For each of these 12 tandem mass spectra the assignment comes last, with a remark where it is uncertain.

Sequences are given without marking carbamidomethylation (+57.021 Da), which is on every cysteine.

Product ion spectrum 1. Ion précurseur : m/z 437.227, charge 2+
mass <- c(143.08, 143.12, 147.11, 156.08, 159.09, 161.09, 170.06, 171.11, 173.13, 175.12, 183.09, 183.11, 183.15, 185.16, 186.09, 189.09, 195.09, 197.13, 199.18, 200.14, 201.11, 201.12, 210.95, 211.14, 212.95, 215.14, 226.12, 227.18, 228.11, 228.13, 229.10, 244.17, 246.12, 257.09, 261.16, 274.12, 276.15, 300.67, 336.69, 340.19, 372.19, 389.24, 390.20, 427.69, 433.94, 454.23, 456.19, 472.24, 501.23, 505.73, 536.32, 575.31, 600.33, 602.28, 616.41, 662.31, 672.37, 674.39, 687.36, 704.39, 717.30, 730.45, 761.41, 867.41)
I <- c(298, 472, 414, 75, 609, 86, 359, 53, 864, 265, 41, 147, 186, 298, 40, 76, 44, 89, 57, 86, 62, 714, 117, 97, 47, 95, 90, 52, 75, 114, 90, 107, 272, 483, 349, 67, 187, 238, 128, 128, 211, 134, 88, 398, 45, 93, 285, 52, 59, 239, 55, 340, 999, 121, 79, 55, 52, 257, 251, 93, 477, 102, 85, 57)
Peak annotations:
y1: 147.11
imm(W): 159.09
a2: 246.12
y2: 261.16
b2: 274.12
y5++: 300.67
int PLE: 340.19
y3-H2O: 372.19
y3: 390.20
int PLEN: 454.23
y5: 600.33
y6: 687.36
Interpretation: WSPLENK
Match confidence: favoured, 65%
Other contenders: something else, outside chance, 35%

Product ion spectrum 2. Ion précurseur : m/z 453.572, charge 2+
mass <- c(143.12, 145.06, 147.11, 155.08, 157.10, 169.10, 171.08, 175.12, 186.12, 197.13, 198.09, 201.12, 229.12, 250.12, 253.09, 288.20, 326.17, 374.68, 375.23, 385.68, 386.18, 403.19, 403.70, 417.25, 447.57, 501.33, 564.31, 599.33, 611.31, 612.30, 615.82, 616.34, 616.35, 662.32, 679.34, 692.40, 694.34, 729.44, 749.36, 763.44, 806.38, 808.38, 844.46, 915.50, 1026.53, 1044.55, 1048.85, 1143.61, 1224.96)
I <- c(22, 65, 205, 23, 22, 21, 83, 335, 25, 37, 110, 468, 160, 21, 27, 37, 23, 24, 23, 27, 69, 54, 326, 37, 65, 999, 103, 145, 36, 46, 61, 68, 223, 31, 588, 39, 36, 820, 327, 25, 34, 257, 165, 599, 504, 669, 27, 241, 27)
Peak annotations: no ion series assigned
Interpretation: no confident match

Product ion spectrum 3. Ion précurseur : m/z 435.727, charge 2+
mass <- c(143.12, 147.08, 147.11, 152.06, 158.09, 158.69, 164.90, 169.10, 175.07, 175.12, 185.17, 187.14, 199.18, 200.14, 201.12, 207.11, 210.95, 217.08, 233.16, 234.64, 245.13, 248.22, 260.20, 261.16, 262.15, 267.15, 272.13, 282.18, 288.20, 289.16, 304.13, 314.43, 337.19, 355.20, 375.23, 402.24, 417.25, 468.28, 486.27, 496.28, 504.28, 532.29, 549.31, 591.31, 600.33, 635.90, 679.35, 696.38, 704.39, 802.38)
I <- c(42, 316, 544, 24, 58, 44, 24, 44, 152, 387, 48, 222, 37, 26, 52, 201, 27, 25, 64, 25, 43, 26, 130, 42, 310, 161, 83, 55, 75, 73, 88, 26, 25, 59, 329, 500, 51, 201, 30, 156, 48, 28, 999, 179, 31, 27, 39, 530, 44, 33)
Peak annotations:
a2: 147.08
y1-NH3: 158.09
b2: 175.07
y1: 175.12
int FL-CO: 233.16
int FL: 261.16
y2-NH3: 272.13
y2: 289.16
b3-H2O: 304.13
y3: 402.24
y4-NH3: 532.29
y4: 549.31
y5-NH3: 679.35
y5: 696.38
Interpretation: SSFFLNR
Match confidence: probable, 90%
Chemical formula: C40H59N11O11; Monoisotopic mass: 869.4396 Da; Bonds covered: 5 of 6; Order not fixed by the main ion series: none

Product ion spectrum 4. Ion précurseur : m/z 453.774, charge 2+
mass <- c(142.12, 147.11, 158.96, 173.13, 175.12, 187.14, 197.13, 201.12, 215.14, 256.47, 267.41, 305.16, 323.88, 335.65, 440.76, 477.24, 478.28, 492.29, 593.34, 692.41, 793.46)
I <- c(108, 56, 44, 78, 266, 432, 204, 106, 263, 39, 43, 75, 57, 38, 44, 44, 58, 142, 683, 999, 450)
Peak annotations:
int TV-CO: 173.13
y1: 175.12
a2: 187.14
b2-H2O: 197.13
int TV: 201.12
b2: 215.14
y2-NH3: 305.16
y4: 492.29
y5: 593.34
y6: 692.41
y7: 793.46
Interpretation: ITVTGIFR
Match confidence: secure, 98%
Chemical formula: C42H71N11O11; Monoisotopic mass: 905.5335 Da; Bonds covered: 5 of 7; Order not fixed by the main ion series: G5-F7

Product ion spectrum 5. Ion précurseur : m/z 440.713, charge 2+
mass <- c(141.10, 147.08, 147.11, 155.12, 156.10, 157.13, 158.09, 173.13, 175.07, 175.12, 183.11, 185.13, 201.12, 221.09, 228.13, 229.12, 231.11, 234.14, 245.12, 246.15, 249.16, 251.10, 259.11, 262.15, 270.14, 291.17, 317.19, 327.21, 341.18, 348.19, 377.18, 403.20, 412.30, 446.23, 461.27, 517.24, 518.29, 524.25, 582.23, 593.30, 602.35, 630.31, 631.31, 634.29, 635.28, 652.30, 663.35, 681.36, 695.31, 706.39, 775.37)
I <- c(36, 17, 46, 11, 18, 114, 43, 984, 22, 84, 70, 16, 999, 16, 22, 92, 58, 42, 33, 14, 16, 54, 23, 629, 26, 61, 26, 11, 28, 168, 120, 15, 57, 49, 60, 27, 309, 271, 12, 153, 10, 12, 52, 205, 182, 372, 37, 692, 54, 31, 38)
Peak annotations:
y1-NH3: 158.09
y1: 175.12
a2: 201.12
b2: 229.12
y2-NH3: 245.12
y2: 262.15
y3: 377.18
y4: 524.25
y5-H2O: 634.29
y5-NH3: 635.28
y5: 652.30
Interpretation: DLQFDSR
Match confidence: probable, 95%
Chemical formula: C37H57N11O14; Monoisotopic mass: 879.4086 Da; Bonds covered: 5 of 6; Order not fixed by the main ion series: D1-L2

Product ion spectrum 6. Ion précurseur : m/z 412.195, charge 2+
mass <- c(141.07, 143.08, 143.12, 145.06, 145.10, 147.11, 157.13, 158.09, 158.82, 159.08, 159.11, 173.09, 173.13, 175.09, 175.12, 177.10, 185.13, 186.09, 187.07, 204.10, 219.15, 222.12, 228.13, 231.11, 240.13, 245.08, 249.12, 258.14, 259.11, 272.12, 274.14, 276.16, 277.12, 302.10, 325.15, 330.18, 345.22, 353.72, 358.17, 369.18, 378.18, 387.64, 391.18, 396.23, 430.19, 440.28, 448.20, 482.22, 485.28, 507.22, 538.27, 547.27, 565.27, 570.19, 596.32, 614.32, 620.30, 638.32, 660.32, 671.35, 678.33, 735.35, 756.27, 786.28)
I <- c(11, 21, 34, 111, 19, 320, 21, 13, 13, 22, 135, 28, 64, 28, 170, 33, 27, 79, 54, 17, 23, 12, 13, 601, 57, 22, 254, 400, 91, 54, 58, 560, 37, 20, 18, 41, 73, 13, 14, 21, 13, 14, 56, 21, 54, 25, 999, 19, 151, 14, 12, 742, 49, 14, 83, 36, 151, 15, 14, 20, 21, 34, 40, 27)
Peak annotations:
y1: 147.11
int DE: 245.08
a2: 249.12
y2-H2O: 258.14
b2-H2O: 259.11
int VGD: 272.12
y5++: 274.14
y2: 276.16
b2: 277.12
int GDE: 302.10
b3-H2O: 358.17
y3: 391.18
y4-H2O: 430.19
y4: 448.20
y5: 547.27
Interpretation: EFVGDEK
Match confidence: probable, 90%
Chemical formula: C36H54N8O14; Monoisotopic mass: 822.3759 Da; Bonds covered: 5 of 6; Order not fixed by the main ion series: E1-F2

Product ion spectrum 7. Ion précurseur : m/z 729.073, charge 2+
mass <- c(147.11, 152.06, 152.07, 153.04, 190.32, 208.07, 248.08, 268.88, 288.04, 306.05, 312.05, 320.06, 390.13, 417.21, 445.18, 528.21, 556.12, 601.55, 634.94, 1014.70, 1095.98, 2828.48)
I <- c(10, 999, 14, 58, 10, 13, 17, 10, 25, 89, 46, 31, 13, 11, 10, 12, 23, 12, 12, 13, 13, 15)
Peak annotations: no ion series assigned
Interpretation: unidentified

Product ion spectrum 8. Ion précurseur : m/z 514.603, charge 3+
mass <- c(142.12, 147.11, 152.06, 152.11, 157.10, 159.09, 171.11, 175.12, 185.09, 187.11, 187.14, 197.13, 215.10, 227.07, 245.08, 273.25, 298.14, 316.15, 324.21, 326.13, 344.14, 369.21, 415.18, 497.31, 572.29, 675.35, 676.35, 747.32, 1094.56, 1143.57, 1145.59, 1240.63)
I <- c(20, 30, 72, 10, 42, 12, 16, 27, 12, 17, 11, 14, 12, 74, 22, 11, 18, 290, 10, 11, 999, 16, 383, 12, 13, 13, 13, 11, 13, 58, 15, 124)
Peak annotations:
y1: 175.12
a2: 187.14
b2-H2O: 197.13
y9++: 572.29
y5: 675.35
y9: 1143.57
y10: 1240.63
Interpretation: LTSPPEEIYSLHR
Match confidence: favoured, 70%
Other contenders: something else, outside chance, 30%

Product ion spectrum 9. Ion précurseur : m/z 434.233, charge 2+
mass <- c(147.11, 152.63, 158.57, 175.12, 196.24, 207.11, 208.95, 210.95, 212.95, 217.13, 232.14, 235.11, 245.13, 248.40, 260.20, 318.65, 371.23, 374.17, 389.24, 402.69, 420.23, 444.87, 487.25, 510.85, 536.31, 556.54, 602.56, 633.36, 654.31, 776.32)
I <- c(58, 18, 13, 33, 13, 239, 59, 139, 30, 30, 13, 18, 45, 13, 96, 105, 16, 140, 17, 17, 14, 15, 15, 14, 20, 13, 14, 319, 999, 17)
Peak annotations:
y1: 147.11
a2: 207.11
b2: 235.11
y2: 260.20
y3-H2O: 371.23
int PFE: 374.17
y3: 389.24
int PFEI: 487.25
y4: 536.31
y5: 633.36
Interpretation: YAPFEIK
Match confidence: probable, 90%
Chemical formula: C43H62N8O11; Monoisotopic mass: 866.4538 Da; Bonds covered: 5 of 6; Order not fixed by the main ion series: Y1-A2

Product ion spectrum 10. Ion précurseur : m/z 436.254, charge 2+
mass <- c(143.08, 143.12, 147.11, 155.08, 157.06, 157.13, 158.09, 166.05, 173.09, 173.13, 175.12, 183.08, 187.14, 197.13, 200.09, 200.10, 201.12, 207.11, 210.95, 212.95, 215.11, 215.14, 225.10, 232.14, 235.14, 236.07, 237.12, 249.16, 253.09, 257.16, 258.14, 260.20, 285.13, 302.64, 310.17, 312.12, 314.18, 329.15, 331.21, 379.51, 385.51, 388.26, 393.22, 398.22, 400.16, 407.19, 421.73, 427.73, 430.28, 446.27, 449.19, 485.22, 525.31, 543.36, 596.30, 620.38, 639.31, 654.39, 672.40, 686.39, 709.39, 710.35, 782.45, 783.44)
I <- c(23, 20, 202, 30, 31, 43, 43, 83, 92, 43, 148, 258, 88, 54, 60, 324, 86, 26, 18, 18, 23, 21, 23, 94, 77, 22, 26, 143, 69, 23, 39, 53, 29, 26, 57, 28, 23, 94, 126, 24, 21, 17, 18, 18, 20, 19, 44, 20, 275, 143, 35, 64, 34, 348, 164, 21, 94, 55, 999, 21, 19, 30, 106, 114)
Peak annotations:
y1-NH3: 158.09
y1: 175.12
b2-NH3: 183.08
b2: 200.10
y2-NH3: 215.11
y2: 232.14
b3-NH3: 312.12
y3-NH3: 314.18
b3: 329.15
y3: 331.21
y4: 430.28
y5: 543.36
y6-H2O: 654.39
y6: 672.40
y7-H2O: 782.45
y7-NH3: 783.44
Interpretation: AQEIVVGR
Match confidence: secure, 98%
Chemical formula: C37H66N12O12; Monoisotopic mass: 870.4923 Da; Bonds covered: 6 of 7; Order not fixed by the main ion series: A1-Q2

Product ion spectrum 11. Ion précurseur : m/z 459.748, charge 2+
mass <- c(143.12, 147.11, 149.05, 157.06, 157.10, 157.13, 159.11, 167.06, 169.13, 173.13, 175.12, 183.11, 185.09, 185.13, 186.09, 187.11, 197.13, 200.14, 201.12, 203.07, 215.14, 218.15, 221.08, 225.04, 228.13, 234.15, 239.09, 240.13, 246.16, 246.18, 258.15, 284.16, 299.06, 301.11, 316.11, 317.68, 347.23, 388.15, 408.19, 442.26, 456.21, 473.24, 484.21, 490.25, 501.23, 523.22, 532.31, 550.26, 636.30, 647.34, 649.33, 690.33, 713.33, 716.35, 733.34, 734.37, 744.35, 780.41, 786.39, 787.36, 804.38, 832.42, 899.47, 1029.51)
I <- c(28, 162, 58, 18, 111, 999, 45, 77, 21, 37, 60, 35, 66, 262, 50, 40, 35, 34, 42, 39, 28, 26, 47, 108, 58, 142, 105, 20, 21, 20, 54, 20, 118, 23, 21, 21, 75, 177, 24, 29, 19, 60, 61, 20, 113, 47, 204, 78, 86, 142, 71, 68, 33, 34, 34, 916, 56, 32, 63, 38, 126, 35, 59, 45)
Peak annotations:
y1: 147.11
a2: 157.13
int LS-CO: 173.13
int LS-H2O: 183.11
b2: 185.13
int AN: 186.09
int NI-CO: 200.14
int LS: 201.12
int SD: 203.07
int NI: 228.13
y2: 234.15
y5-NH3++: 258.15
int DAN: 301.11
y3: 347.23
int SDAN: 388.15
y5: 532.31
y6: 647.34
y7-H2O: 716.35
y7: 734.37
Interpretation: ALSDANISK
Match confidence: probable, 90%
Chemical formula: C38H67N11O15; Monoisotopic mass: 917.4818 Da; Bonds covered: 6 of 8; Order not fixed by the main ion series: A1-L2, A5-N6

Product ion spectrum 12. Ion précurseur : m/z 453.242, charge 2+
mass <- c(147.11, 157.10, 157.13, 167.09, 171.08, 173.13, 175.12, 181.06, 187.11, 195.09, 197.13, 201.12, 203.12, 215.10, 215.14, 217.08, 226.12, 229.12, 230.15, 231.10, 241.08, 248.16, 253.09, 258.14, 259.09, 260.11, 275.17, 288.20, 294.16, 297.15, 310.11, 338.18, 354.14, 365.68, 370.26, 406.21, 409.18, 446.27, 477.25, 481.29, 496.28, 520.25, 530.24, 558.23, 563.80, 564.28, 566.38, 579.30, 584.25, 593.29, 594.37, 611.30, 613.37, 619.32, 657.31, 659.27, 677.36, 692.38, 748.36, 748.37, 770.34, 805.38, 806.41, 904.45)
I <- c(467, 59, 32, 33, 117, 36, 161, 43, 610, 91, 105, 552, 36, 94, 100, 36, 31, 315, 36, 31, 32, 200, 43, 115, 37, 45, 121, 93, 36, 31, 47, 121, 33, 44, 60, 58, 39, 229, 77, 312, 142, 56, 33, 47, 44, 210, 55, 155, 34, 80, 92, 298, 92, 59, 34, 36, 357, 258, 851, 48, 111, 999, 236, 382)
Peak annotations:
y1: 147.11
a2: 201.12
b2: 229.12
y2-NH3: 258.14
y2: 275.17
y3: 406.21
y4: 477.25
y5: 564.28
y6: 677.36
y7: 806.41
Interpretation: VELSAMQK
Match confidence: secure, 99%
Chemical formula: C38H68N10O13S; Monoisotopic mass: 904.4688 Da; Bonds covered: 7 of 7; Order not fixed by the main ion series: none

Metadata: The specimen is from Caenorhabditis elegans. Enzyme: trypsin. The spectra were recorded on Q Exactive. Fragments with a clear isotope pattern were recalculated as singly charged ions.